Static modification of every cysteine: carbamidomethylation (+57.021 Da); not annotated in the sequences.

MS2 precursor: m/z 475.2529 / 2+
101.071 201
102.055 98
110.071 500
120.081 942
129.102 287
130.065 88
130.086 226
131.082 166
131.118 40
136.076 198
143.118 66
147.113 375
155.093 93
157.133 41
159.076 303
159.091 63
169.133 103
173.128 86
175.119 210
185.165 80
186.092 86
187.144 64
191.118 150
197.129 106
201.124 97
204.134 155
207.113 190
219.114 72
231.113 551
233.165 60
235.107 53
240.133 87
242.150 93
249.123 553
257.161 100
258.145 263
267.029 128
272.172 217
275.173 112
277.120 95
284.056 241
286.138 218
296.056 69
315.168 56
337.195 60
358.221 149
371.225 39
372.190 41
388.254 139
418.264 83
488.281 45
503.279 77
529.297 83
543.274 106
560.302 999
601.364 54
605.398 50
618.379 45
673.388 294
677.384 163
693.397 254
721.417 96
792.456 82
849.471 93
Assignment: EFLGDLQK - 99%
Monoisotopic mass: 948.4916 Da
Precursor mass error: -0.4 ppm
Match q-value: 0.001
Protein: Septin-8-A (sept8a, Q642H3)
Protein positions: 330-337
Measured neutral mass: 948.491 Da
Explained peaks:
- 560.302: y5
- 120.081: imm(F)
- 249.123: a2
- 147.113: y1
- 673.388: y6
- 129.102: y1-H2O
- 258.145: y2-NH3
- 130.086: y1-NH3
- 286.138: int. LGD
- 101.071: imm(Q)
- 388.254: y3
- 275.173: y2
- 543.274: y5-NH3
- 257.161: y2-H2O
- 102.055: a1
- 277.120: b2
- 242.150: int. LQ
- 503.279: y4
- 337.195: y6 2+
- 372.190: b3-H2O
- 371.225: y3-NH3

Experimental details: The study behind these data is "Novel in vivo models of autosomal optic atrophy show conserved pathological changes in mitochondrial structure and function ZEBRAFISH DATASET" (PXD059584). Derived from Danio rerio. Sample conditions: material: larval heads. Peptides were generated by digestion with trypsin. The experiment used Q Exactive as its mass spectrometer. The software merged each recognised isotope cluster into one peak at charge 1.